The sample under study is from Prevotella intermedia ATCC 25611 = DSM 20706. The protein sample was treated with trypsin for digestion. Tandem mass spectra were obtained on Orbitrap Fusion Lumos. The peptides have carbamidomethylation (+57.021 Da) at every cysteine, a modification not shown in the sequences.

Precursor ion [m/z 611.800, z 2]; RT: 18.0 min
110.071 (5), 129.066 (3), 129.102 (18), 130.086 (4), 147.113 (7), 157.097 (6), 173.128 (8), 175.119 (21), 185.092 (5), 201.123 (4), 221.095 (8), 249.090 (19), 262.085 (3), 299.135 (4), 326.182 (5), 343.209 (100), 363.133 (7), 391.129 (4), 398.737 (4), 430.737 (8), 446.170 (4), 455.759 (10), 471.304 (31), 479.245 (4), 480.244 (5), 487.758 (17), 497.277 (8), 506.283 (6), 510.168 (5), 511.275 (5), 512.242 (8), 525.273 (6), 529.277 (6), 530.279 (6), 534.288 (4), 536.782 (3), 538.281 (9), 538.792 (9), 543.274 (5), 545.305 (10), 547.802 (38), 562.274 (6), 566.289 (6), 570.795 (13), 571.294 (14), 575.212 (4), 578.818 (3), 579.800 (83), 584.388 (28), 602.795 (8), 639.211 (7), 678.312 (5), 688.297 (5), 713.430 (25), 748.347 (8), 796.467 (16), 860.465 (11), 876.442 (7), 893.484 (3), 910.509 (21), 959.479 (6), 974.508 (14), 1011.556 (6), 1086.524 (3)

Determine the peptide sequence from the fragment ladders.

The precursor m/z of 611.800 at charge 2+ translates to a neutral mass of 1221.585 Da.

y ions: C-terminus first, starting mass water plus a proton (19.018):
y1 175.119: +156.101 = R
y3 343.209: +168.090 = a gap that may be A + P (this step gives no order)
y4 471.304: +128.095 = K
y5 584.388: +113.084 = L/I
y6 713.430: +129.042 = E
y7 860.465: +147.035 = M(+15.99)
y8 974.508: +114.043 = N
MH+ minus the last y ion: 248.08 = a gap that may be M(+15.99) + T (this step gives no order)

In the b series, reading runs from the N-terminus and begins at a proton (1.007):
b2 249.090: +248.083 = a gap that may be M(+15.99) + T (this step gives no order)
b3 363.133: +114.043 = N
b4 510.168: +147.035 = M(+15.99)
b5 639.211: +129.043 = E

So far the sequence reads [248.083 Da]NM[Oxidation]ELK[168.090 Da]R, with masses in place of the unread parts. Leu and Ile weigh the same, so both are written L.

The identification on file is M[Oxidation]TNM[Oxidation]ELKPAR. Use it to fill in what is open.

- M[Oxidation]T: calculated 248.083, observed 248.083
- PA: calculated 168.090, observed 168.090
Peptide mass: 1221.585 Da (calculated).

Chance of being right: 99%
Peaks accounted for: 175.12 y1; 343.21 y3; 471.30 y4; 584.39 y5; 713.43 y6; 860.47 y7; 430.74 y7++; 974.51 y8; 487.76 y8++; 538.28 y9++; 249.09 b2; 363.13 b3; 510.17 b4; 639.21 b5; 326.18 y3-NH3; 796.47 y7-CH4SO; 398.74 y7-CH4SO++; 910.51 y8-CH4SO; 455.76 y8-CH4SO++; 479.25 y8-NH3++; 1011.56 y9-CH4SO; 506.28 y9-CH4SO++; 529.28 y9-H2O++; 185.09 b2-CH4SO; 299.14 b3-CH4SO; 446.17 b4-CH4SO; 575.21 b5-CH4SO; 688.30 b6-CH4SO; 221.10 a2; 579.80 parent-CH4SO++; 602.80 parent-H2O++; 262.09 int NM[Oxidation]; 391.13 int NM[Oxidation]E